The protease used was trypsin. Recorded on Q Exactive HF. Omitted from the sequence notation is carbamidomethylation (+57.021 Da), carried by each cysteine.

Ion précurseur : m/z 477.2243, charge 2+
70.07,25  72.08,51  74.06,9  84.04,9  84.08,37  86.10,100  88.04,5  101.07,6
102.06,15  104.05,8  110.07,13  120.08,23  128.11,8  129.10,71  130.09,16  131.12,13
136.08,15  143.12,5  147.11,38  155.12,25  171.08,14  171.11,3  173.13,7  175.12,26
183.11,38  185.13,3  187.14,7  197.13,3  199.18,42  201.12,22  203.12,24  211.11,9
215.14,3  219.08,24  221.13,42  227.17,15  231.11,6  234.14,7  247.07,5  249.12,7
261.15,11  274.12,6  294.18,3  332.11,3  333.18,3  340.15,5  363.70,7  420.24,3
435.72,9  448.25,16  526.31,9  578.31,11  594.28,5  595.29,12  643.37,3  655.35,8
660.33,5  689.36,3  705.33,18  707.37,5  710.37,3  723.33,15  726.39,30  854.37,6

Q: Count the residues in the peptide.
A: Residue count: 8.

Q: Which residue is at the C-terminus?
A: Residue: lysine (K).

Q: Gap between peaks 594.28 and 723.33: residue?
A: The two peaks differ by 129.05; this matches glutamate (E), residue mass 129.04.

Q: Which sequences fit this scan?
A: VMENFGEK
Match confidence: confident

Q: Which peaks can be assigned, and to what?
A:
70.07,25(?)  72.08,51(V immonium)  74.06,9(?)  84.04,9(E-H2O immonium)  84.08,37(K-NH3 immonium)  86.10,100(?)  88.04,5(?)  101.07,6(?)
102.06,15(E immonium)  104.05,8(M immonium)  110.07,13(?)  120.08,23(F immonium)  128.11,8(?)  129.10,71(y1-H2O)  130.09,16(y1-NH3)  131.12,13(?)
136.08,15(?)  143.12,5(?)  147.11,38(y1)  155.12,25(?)  171.08,14(?)  171.11,3(?)  173.13,7(?)  175.12,26(?)
183.11,38(?)  185.13,3(?)  187.14,7(?)  197.13,3(?)  199.18,42(?)  201.12,22(?)  203.12,24(a2)  211.11,9(?)
215.14,3(?)  219.08,24(?)  221.13,42(?)  227.17,15(?)  231.11,6(b2)  234.14,7(?)  247.07,5(?)  249.12,7(?)
261.15,11(?)  274.12,6(?)  294.18,3(?)  332.11,3(?)  333.18,3(y3)  340.15,5(?)  363.70,7(?)  420.24,3(?)
435.72,9(?)  448.25,16(?)  526.31,9(?)  578.31,11(?)  594.28,5(y5)  595.29,12(?)  643.37,3(?)  655.35,8(?)
660.33,5(?)  689.36,3(?)  705.33,18(?)  707.37,5(?)  710.37,3(?)  723.33,15(y6)  726.39,30(?)  854.37,6(y7)

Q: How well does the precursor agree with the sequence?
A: Theoretical m/z = 477.2235, thus error = +1.7 ppm.